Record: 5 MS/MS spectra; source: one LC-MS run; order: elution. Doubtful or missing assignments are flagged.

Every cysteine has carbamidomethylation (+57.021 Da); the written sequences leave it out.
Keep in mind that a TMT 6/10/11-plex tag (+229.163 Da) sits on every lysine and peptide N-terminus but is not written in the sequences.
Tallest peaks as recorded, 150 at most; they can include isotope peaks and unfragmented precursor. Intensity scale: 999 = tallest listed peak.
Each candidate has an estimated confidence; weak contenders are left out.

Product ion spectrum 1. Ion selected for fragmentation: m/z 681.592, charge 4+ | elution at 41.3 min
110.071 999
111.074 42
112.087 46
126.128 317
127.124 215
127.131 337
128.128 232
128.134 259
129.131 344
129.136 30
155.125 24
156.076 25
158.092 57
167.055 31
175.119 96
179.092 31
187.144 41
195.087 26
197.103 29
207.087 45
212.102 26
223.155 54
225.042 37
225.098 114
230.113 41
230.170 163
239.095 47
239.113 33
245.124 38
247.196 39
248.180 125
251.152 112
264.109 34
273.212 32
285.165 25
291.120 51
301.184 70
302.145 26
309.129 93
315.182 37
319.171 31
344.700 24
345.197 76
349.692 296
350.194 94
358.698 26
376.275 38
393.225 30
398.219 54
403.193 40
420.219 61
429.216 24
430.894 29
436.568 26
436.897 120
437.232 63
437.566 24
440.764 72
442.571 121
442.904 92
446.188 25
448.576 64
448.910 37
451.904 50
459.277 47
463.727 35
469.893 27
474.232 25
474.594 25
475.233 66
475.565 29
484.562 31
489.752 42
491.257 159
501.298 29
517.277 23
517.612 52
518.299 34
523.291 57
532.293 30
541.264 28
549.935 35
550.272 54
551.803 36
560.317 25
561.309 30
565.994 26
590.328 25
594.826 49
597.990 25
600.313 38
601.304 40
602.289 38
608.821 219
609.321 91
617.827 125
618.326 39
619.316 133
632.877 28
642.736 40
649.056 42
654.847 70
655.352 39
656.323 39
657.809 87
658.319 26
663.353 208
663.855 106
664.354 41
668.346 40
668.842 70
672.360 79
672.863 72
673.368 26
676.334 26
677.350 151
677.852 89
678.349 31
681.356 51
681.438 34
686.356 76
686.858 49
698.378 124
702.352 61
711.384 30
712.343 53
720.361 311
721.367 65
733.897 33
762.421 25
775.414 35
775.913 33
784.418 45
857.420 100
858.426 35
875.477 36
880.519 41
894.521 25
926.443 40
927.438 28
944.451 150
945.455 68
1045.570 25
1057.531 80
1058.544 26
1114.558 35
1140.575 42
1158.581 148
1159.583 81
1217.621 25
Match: DRQSPLHGNHIT[Phospho]ISHTQATGSR picked at isotope +1 - fairly confident, 90%
Matched intensity: 66%
Labelled peaks: 175.119 [y1], 319.171 [y3], 420.219 [y4], 491.257 [y5], 619.316 [y6], 720.361 [y7], 857.420 [y8], 429.216 [y8++], 944.451 [y9], 1057.531 [y10], 345.197 [b1], 501.298 [b2], 251.152 [b2++], 315.182 [b3++], 358.698 [b4++], 532.293 [b7++], 617.827 [b9++], 686.356 [b10++], 158.092 [y1-NH3], 245.124 [y2-NH3], 302.145 [y3-NH3], 403.193 [y4-NH3], 474.232 [y5-NH3], 601.304 [y6-H2O], 602.289 [y6-NH3], 702.352 [y7-H2O], 926.443 [y9-H2O], 463.727 [y9-H2O++], 1140.575 [y11-H3PO4], 698.378 [b4-H2O], 349.692 [b4-H2O++], 398.219 [b5-H2O++], 1045.570 [b7-H2O], 523.291 [b7-H2O++], 551.803 [b8-H2O++], 1217.621 [b9-NH3], 608.821 [b9-H2O++], 677.350 [b10-H2O++], 733.897 [b11-H2O++], 784.418 [b12-H3PO4++], 195.087 [int(HG)], 197.103 [int(SH-CO)], 207.087 [int(SH-H2O)], 212.102 [int(TQ-H2O)], 225.098 [int(SH)], 230.113 [int(TQ)], 239.113 [int(HT)], 285.165 [int(RQ)], 309.129 [int(HGN)], 446.188 [int(HGNH)], 656.323 [int(PLHGNH)], 110.071 [H immonium], 112.087 [R-NH3 immonium], 230.170 [whole tag], 126.128 [reporter], 127.124 [reporter], 127.131 [reporter], 128.128 [reporter], 128.134 [reporter], 129.131 [reporter], 129.136 [reporter], 111.074 [H immonium 13C], 350.194 [b4-H2O++ 13C], 609.321 [b9-H2O++ 13C], 618.326 [b9++ 13C], 677.852 [b10-H2O++ 13C], 678.349 [b10-H2O++ 13C2], 686.858 [b10++ 13C], 721.367 [y7 13C], 858.426 [y8 13C], 945.455 [y9 13C], 1058.544 [y10 13C]

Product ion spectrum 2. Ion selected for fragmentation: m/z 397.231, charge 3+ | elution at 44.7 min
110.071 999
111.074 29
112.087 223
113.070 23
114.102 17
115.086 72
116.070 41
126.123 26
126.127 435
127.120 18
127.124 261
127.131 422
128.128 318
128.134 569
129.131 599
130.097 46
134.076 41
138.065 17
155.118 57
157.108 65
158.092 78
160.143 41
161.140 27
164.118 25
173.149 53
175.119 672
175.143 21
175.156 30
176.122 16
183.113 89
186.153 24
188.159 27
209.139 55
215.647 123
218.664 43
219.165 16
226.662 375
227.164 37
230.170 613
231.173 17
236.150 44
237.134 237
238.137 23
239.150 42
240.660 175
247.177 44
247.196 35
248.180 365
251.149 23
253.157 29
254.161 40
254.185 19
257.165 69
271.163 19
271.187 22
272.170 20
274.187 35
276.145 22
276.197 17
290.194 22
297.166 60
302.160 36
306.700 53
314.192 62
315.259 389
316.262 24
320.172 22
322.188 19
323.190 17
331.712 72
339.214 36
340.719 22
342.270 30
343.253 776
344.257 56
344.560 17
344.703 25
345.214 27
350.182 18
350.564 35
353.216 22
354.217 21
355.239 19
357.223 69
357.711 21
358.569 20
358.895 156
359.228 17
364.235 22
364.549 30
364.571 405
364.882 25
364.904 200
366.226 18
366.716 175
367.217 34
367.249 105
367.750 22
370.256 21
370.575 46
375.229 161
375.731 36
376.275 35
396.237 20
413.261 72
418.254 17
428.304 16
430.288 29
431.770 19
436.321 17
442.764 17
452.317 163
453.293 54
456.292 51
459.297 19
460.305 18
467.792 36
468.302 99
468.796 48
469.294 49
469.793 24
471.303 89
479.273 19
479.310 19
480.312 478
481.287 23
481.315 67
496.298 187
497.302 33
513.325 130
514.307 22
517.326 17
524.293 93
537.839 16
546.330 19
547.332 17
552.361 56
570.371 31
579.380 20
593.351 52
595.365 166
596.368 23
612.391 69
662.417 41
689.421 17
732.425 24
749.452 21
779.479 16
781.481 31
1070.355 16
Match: no reliable match

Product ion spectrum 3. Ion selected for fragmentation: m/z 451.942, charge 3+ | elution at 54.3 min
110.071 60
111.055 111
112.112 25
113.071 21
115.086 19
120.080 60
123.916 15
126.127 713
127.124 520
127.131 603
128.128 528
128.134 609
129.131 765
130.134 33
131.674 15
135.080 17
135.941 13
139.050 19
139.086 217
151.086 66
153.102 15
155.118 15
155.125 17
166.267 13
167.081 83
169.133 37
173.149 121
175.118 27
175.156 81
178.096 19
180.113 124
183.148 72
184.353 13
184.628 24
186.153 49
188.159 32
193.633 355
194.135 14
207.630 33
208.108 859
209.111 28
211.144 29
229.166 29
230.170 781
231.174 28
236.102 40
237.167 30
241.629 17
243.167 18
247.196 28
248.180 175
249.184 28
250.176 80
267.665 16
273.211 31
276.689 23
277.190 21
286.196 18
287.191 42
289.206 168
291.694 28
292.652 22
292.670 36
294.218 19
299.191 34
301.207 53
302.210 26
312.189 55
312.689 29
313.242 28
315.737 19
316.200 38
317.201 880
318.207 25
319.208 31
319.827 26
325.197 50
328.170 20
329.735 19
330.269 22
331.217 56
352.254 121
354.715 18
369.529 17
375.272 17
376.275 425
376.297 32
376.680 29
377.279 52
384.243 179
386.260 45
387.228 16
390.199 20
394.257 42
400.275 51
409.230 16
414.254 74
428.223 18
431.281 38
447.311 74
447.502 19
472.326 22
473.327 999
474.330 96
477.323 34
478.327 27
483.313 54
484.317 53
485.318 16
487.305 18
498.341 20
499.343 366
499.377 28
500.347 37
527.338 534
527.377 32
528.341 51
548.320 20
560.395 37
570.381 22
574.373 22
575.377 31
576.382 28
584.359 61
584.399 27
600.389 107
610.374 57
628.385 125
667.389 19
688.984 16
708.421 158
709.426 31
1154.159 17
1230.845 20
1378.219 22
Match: unassigned

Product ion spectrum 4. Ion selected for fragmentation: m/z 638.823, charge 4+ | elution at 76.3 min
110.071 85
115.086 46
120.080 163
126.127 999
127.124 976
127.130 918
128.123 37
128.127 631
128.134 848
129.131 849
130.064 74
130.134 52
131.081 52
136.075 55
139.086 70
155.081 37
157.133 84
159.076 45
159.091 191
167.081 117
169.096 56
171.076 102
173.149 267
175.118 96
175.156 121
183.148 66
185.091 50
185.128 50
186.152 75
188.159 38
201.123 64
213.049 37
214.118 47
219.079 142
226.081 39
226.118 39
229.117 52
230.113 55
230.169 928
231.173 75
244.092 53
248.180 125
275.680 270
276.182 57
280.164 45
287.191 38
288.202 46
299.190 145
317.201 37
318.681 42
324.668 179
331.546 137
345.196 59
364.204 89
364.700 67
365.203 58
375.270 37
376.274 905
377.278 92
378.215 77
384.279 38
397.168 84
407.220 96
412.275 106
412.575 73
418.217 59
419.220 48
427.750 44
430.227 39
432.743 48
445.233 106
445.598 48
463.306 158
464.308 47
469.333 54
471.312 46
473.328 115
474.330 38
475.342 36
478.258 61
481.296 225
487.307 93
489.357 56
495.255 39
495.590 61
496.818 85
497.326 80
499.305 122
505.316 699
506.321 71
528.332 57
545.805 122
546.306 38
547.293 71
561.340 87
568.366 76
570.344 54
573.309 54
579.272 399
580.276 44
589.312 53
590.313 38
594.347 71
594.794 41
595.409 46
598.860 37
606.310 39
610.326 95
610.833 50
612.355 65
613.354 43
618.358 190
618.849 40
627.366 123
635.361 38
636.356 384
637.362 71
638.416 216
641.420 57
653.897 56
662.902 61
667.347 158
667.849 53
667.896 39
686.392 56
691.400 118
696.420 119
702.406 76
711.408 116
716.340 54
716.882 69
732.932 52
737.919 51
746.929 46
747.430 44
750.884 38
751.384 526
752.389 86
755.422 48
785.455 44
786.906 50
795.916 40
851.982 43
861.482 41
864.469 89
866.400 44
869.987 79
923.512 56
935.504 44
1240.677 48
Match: no reliable match

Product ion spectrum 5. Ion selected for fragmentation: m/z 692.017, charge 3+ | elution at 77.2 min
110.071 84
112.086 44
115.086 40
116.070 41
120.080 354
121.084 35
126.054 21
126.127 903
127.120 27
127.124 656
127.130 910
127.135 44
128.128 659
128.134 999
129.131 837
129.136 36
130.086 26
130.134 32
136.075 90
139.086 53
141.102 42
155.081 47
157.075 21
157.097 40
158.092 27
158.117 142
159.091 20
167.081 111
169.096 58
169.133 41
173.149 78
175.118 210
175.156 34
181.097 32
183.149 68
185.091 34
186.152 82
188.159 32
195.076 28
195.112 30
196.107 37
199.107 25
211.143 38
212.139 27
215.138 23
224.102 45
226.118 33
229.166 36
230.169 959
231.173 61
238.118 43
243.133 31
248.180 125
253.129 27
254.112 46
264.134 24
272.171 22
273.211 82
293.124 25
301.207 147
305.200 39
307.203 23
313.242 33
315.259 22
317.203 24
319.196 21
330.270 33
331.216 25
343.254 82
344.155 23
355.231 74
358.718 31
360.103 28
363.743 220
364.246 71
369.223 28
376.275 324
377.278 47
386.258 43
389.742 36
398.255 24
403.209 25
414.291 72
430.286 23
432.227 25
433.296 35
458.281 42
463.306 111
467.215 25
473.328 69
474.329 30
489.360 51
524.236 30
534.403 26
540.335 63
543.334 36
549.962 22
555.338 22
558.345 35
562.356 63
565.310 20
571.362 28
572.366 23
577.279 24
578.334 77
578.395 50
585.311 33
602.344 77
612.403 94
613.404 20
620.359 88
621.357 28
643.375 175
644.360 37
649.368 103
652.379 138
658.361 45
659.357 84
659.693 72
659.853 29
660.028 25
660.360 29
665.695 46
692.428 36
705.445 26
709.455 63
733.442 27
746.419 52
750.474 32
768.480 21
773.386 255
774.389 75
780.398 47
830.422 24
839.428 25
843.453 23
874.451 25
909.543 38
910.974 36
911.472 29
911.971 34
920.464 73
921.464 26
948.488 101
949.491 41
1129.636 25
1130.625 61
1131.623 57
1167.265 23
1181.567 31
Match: none found

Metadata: organism=Homo sapiens. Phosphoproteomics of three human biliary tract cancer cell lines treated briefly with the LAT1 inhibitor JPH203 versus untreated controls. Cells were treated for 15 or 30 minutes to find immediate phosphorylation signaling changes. Tryptic phosphopeptides enriched by Fe(III)-IMAC, TMT 10-plex labeled, mixed, high pH C18 fractionated; nano LC-MS/MS on Q Exactive, MS2-based TMT quantitation. Sample conditions: material: biliary tract cancer cells; strain: KKU-100; time: 15 min; extract: Fe(III)-IMAC phosphopeptide enrichment. The protein sample was treated with trypsin for digestion. Acquisition instrument: Q Exactive.